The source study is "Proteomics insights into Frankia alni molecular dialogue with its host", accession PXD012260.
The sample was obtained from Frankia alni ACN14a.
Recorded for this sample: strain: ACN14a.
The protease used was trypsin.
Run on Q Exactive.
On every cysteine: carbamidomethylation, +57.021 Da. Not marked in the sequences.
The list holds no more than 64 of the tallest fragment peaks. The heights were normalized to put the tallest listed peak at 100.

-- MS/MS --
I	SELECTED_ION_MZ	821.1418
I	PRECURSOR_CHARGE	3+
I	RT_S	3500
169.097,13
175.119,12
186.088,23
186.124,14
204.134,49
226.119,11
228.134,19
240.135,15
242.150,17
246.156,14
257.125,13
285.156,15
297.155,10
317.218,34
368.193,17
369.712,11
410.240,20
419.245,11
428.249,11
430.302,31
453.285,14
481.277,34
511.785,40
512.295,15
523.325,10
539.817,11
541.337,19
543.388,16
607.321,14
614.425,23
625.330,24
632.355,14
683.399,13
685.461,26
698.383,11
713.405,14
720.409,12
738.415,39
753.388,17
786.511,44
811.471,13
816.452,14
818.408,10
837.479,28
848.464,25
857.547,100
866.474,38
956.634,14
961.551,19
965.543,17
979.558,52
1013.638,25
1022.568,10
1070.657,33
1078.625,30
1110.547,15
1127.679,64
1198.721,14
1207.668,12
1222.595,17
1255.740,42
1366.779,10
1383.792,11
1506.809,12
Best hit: AGLPAAGGGTLLVQGAGGGVATAALLIGK
Probability: 99%
PTMs: none
Monoisotopic mass: 2460.4064 Da
Share of listed intensity explained: 66%
Observed mass: 2460.404 Da
Residues whose order the peaks leave open: A1-L3, P4-A5, G7-T10, G19-V20, G28-K29
Annotation:
mz,ion
857.547,y9
1127.679,y13
979.558,b12
204.134,y2
786.511,y8
1255.740,y15
866.474,b11
481.277,b6
317.218,y3
1070.657,y12
430.302,y4
1078.625,b13
685.461,y7
1013.638,y11
848.464,b11-H2O
614.425,y6
186.088,internal QG
410.240,b5
961.551,b12-H2O
228.134,internal VQ
242.150,b3
753.388,b10
543.388,y5
285.156,internal VQG
240.135,internal PAA
453.285,a6
186.124,y2-H2O
1198.721,y14
169.097,internal PA
683.399,y16-H2O(2+)
257.125,internal QGA
1383.792,y16
297.155,internal PAAG
1366.779,y16-NH3